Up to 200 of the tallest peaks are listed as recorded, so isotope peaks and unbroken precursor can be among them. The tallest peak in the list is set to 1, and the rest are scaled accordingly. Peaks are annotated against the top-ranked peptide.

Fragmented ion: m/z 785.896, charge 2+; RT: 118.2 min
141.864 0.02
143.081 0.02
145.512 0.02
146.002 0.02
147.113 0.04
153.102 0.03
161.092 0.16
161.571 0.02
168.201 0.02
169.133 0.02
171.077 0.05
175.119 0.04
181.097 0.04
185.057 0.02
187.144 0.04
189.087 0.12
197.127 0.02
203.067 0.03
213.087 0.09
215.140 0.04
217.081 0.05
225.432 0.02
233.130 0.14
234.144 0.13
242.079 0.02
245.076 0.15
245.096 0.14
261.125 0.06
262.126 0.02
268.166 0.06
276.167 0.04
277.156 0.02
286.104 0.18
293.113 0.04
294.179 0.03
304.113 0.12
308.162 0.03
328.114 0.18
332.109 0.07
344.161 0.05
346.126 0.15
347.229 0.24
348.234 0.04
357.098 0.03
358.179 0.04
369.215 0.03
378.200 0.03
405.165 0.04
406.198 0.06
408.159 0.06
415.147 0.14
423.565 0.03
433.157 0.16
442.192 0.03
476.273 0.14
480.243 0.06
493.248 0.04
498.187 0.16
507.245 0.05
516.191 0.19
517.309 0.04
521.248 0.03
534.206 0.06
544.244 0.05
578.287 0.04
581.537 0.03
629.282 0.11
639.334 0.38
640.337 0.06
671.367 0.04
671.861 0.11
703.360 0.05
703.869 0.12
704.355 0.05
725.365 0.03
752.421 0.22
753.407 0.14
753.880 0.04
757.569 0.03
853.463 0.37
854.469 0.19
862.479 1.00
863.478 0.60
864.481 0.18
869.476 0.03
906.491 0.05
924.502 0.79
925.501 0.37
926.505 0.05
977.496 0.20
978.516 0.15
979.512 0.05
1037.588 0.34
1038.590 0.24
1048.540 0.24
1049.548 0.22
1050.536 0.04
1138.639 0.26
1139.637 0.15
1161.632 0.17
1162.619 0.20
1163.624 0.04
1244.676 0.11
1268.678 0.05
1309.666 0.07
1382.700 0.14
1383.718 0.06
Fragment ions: 147.113 is y1 +K; 234.144 is y2 +S; 347.229 is y3 +L; 476.273 is y4 +E; 639.334 is y5 +Y; 752.421 is y6 +I; 853.463 is y7 +T; 924.502 is y8 +A; 1037.588 is y9 +I; 1138.639 is y10 +T; 1382.700 is y12 +DE; 189.087 is b2 +TS; 304.113 is b3 +D; 433.157 is b4 +E; 534.206 is b5 +T; 906.491 is y8-H2O; 171.077 is b2-H2O; 286.104 is b3-H2O; 415.147 is b4-H2O; 516.191 is b5-H2O; 629.282 is b6-H2O; 161.092 is a2; 405.165 is a4; 185.057 is internal SD-H2O; 187.144 is internal TI-CO; 197.127 is internal TI-H2O; 203.067 is internal SD; 215.140 is internal TI; 217.081 is internal DE-CO; 245.076 is internal DE; 277.156 is internal IY; 293.113 is internal YE; 328.114 is internal DET-H2O; 332.109 is internal SDE; 346.126 is internal DET; 378.200 is internal TIY; 406.198 is internal IYE; 507.245 is internal TIYE; 348.234 is y3 M+1; 640.337 is y5 M+1; 854.469 is y7 M+1; 925.501 is y8 M+1; 926.505 is y8 M+2; 1038.590 is y9 M+1; 1139.637 is y10 M+1
Putative peptide: TSDETIATIYELSK - confident, 99%
Formula: C68H111N15O27
Share of listed intensity explained: 53%
Organism: Bdellovibrio bacteriovorus
Observed mass: 1569.777 Da
Stretches of unproven order: T1-S2

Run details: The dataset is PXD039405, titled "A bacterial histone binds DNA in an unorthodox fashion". Conditions of this sample: organism: Bdellovibrio bacteriovorus; material: cells; extract: whole cell extract; method: Q Exactive, HCD, 120 min gradient. The protease used was trypsin. Fragmentation was carried out by HCD.